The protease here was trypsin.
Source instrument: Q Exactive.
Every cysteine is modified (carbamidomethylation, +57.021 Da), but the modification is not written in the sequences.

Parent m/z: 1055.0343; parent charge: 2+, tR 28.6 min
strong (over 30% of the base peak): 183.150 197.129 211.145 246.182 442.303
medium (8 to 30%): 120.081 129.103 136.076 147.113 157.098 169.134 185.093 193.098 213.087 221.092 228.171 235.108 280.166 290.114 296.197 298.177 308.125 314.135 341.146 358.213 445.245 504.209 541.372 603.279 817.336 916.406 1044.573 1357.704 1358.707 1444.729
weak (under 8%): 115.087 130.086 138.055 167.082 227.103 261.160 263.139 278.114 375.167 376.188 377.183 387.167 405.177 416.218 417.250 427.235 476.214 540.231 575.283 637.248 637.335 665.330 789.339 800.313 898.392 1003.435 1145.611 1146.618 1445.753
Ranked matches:
1. GYSPLFSPDTPENYVPVVK, confident, 99%
Mods: none
Backbone bonds with an ion: 10 of 18
Measured neutral mass: 2108.054 Da
Ions assigned:
| m/z | ion |
|---|---|
| 147.11 | y1 |
| 246.18 | y2 |
| 442.30 | y4 |
| 541.37 | y5 |
| 1044.57 | y9 |
| 1357.70 | y12 |
| 1444.73 | y13 |
| 221.09 | b2 |
| 308.13 | b3 |
| 405.18 | b4 |
| 665.33 | b6 |
| 129.10 | y1-H2O |
| 130.09 | y1-NH3 |
| 228.17 | y2-H2O |
| 290.11 | b3-H2O |
| 387.17 | b4-H2O |
| 193.10 | a2 |
| 377.18 | a4 |
| 637.34 | a6 |
| 280.17 | internal SPL-H2O |
| 296.20 | internal VPV |
| 298.18 | internal SPL |
| 314.14 | internal PDT |
| 341.15 | internal PEN |
| 358.21 | internal PLF |
| 445.25 | internal SPLF |
| 504.21 | internal PENY |
| 540.23 | internal PDTPE |
| 603.28 | internal PENYV |
| 120.08 | imm(F) |
| 136.08 | imm(Y) |
| 1358.71 | y12+i |